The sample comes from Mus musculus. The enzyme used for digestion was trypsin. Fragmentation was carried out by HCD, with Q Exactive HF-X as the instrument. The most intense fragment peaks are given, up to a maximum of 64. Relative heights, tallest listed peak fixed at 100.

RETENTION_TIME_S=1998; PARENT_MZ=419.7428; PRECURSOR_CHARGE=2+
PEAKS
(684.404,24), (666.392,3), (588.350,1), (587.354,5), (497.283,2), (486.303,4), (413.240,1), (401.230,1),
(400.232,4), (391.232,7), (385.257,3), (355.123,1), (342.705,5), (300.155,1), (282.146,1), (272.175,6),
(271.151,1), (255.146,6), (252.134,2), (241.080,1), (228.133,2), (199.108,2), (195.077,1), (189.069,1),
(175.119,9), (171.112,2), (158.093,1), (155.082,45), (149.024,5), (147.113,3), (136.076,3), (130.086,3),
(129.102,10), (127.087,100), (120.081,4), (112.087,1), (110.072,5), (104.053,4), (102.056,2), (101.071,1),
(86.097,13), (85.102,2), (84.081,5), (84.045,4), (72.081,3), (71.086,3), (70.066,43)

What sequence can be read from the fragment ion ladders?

Precursor (2+) at m/z 419.7428: neutral mass 837.471 Da.

Reading from the C-terminal end, the y series starts at water plus a proton (19.018):
y1 175.119: +156.101 = R
y2 272.175: +97.056 = P
y3 385.257: +113.082 = L/I
y4 486.303: +101.046 = T
y5 587.354: +101.051 = T
y6 684.404: +97.050 = P
MH+ - last y ion: 154.07 = a gap (could be G + P, in either order)

With a proton (1.007) as the starting point, the b ladder from the N-terminus reads:
b2 155.082: +154.075 = a gap (could be G + P, in either order)
b3 252.134: +97.052 = P

The steps fix <gap 154.075>PTTLPR, where a mass stands for residues that they leave open. Mass does not tell L from I, so L stands for either.

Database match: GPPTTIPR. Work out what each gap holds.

GP weighs 154.074, for the gap of 154.075.
Calculated mass 837.471 Da; observed 837.471 Da.

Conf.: confident
Peak assignments:
127.087: a2
155.082: b2
70.066: immonium P
684.404: y6
86.097: immonium L/I
175.119: y1
391.232: y7++
272.175: y2
255.146: y2-NH3
587.354: y5
342.705: y6++
486.303: y4
666.392: y6-H2O
385.257: y3
252.134: b3
171.112: int PT-CO
199.108: int PT
300.155: int PTT
282.146: int PTT-H2O
158.093: y1-NH3
112.087: immonium R-NH3
413.240: int PTTI